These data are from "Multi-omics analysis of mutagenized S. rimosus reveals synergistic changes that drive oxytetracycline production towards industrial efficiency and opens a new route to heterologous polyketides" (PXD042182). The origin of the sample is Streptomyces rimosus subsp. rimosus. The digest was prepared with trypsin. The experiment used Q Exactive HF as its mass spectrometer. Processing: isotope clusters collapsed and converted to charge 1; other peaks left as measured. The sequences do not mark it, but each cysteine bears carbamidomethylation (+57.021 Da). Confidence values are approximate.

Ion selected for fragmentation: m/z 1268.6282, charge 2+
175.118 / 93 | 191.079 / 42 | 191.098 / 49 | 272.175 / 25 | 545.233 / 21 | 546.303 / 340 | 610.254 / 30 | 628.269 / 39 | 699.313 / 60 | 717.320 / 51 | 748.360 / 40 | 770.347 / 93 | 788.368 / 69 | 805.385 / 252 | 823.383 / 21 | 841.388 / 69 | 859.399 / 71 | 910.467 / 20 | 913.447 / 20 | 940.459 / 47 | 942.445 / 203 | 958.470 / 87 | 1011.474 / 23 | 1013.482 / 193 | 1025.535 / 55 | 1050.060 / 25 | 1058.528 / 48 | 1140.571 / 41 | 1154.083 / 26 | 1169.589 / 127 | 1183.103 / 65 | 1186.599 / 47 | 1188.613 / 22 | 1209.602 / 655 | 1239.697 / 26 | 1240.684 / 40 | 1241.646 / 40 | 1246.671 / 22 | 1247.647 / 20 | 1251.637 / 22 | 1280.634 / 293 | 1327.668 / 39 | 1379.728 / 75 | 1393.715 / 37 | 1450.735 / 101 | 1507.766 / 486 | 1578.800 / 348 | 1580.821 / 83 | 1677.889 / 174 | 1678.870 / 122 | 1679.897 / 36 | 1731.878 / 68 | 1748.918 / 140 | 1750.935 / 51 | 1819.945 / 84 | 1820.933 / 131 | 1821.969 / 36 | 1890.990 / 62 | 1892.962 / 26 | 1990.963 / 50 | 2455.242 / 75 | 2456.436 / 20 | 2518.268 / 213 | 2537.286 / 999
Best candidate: TAGGSSGGAAAAVAGGLAPVAHGSDGGGSIR (firm)
Modifications: none
Calculated monoisotopic mass: 2535.2426 Da
Mass error: -0.3 ppm
Intensity explained: 62%
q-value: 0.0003
Protein: 6-aminohexanoate-cyclic-dimer hydrolase (nylA1, A0ABY3ZB06)
Protein positions: 155-185
Stretches of unproven order: T1-G3, G4-A9, P19-V20, S24-D25, G26-I30
Peak identities: y(13) = 1209.602 | y(17) = 1507.766 | y(18) = 1578.800 | y(6) = 546.303 | y(14) = 1280.634 | y(9) = 805.385 | y(10) = 942.445 | y(11) = 1013.482 | y(19) = 1677.889 | y(20) = 1748.918 | y(16) = 1450.735 | y(1) = 175.118 | b(11)-18 = 770.347 | b(13) = 958.470 | y(21) = 1819.945 | b(12) = 859.399 | b(11) = 788.368 | b(12)-18 = 841.388 | b(22) = 1731.878 | y(22) = 1890.990 | b(10)-18 = 699.313 | b(10) = 717.320 | b(25) = 1990.963 | b(13)-18 = 940.459 | y(8) = 748.360 | b(9)-18 = 628.269 | b(18) = 1327.668 | y(15) = 1393.715 | y(28)^2 = 1154.083 | b(14)-18 = 1011.474 | y(21)^2 = 910.467